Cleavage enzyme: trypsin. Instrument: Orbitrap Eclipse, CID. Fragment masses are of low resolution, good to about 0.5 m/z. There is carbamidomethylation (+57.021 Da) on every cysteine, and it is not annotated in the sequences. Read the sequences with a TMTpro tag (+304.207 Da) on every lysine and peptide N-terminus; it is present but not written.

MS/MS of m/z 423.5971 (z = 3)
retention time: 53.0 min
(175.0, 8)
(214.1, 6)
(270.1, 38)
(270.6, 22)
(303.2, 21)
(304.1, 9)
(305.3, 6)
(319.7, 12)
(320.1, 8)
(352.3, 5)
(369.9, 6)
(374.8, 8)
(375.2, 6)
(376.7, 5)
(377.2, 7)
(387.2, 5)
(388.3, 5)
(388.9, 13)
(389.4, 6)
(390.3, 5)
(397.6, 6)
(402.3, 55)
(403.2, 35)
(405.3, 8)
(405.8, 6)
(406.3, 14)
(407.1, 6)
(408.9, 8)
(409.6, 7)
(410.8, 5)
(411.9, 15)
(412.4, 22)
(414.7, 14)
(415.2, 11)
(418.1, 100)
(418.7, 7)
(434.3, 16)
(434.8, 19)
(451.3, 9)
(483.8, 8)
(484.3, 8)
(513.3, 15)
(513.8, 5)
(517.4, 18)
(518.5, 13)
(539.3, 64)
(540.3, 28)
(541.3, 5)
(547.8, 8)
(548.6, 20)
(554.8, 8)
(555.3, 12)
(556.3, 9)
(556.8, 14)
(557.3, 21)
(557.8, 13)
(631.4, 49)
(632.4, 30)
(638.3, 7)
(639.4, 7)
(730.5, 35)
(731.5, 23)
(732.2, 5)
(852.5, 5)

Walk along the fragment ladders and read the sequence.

With a charge of 3+, the precursor at m/z 423.5971 amounts to 1267.769 Da as a neutral molecule.

Reading the y ions from the C-terminus, with water plus a proton (19.018) as the start:
y1 175.0: +156.0 = R
y2 303.2: +128.2 = Q
y3 402.3: +99.1 = V
y4 539.3: +137.0 = H
y5 638.3: +99.0 = V
From: last y ion; to: whole peptide (MH+); difference: 630.5 = possibly Y + Y, after taking off the terminal +304.21

b ions: N-terminus first, starting mass one proton (1.007):
b2 517.4: +516.4 = perhaps D + P, or L/I + V, after taking off the terminal +304.21 (order unknown)
b3 631.4: +114.0 = N
b4 730.5: +99.1 = V

Partial sequence: <gap 516.4>NVHVQR.

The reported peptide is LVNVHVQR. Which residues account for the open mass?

[TMTpro]-LV weighs 516.360, for the gap of 516.4.
The whole peptide comes to 1267.769 Da, against 1267.769 measured.

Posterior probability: 0.99
Labelled peaks: 175.0 y1; 270.1 y4^2; 303.2 y2; 319.7 y5^2; 376.7 y6^2; 402.3 y3; 434.3 b5^2; 483.8 b6^2; 517.4 b2; 539.3 y4; 540.3 y4 13C; 547.8 b7^2; 631.4 b3; 638.3 y5; 730.5 b4